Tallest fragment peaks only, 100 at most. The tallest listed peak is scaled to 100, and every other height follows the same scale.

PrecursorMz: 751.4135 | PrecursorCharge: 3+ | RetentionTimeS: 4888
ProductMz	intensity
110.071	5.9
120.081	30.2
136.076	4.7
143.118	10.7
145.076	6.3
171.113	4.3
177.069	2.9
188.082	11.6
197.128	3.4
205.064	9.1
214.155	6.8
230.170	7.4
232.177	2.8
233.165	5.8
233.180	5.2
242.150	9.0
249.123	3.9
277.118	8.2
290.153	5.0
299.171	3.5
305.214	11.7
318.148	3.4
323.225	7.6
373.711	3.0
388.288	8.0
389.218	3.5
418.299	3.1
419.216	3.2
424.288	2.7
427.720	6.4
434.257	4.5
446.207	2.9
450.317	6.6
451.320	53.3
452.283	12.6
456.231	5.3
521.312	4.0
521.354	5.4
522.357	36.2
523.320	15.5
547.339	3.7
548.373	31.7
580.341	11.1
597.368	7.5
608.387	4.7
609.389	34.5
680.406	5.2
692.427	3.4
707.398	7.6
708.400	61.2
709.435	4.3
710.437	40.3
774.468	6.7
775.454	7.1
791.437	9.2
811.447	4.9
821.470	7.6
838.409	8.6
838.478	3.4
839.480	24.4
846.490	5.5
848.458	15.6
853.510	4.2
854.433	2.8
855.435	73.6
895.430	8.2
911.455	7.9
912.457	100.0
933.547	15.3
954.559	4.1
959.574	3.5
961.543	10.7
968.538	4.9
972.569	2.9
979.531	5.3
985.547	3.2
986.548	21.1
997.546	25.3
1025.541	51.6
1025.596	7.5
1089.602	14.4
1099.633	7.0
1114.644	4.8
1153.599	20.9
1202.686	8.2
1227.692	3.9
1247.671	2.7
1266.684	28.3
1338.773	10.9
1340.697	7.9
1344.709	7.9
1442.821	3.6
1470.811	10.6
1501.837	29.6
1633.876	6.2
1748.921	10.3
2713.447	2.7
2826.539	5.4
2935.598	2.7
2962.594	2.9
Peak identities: 451.320 is y1, 522.357 is y2, 609.389 is y3, 710.437 is y4, 839.480 is y5, 986.548 is y6, 1099.633 is y7, 1227.692 is y8, 452.283 is b1, 523.320 is b2, 580.341 is b3, 708.400 is b4, 855.435 is b5, 912.457 is b6, 1025.541 is b7, 1153.599 is b8, 1266.684 is b9, 692.427 is y4-H2O, 821.470 is y5-H2O, 968.538 is y6-H2O, 791.437 is b5-CH4SO, 838.409 is b5-NH3, 848.458 is b6-CH4SO, 895.430 is b6-NH3, 961.543 is b7-CH4SO, 1089.602 is b8-CH4SO, 1202.686 is b9-CH4SO, 424.288 is a1, 680.406 is a4, 997.546 is a7, 143.118 is GI-CO internal, 171.113 is GI internal, 177.069 is M(+15.99)G-CO internal, 205.064 is M(+15.99)G internal, 214.155 is IQ-CO internal, 242.150 is IQ internal, 249.123 is FE-CO internal, 277.118 is FE internal, 299.171 is GIQ internal, 318.148 is M(+15.99)GI internal, 389.218 is QLF internal, 446.207 is QM(+15.99)GI internal, 120.081 is immonium F, 305.214 is cleaved tag
Leading candidate: (+304.21)-FAGQM(+15.99)GIQLFETSAK(+304.21) [0.99]
Mods: a TMTpro tag on the N-terminus, oxidation on M5 and a TMTpro tag on K15; Elemental formula: C89[13C]14H164N20[15N]4O29S; Precursor mass error: +0.8 ppm; Cleavages seen: 14 of 14; Protein match: Ras-related protein Rab-35 (Rab35, Q5U316); Protein's organism: Rattus norvegicus; Observed mass: 2251.219 Da

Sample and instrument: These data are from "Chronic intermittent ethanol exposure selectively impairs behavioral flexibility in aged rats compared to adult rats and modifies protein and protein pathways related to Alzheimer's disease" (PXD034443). The sample was prepared from Rattus norvegicus. Recorded for this sample: material: hippocampus; time: aged (70 weeks old at start); tmt mix: ethanol gavage and water gavage rats; fraction: 12. For digestion, trypsin was used. Source instrument: Q Exactive HF.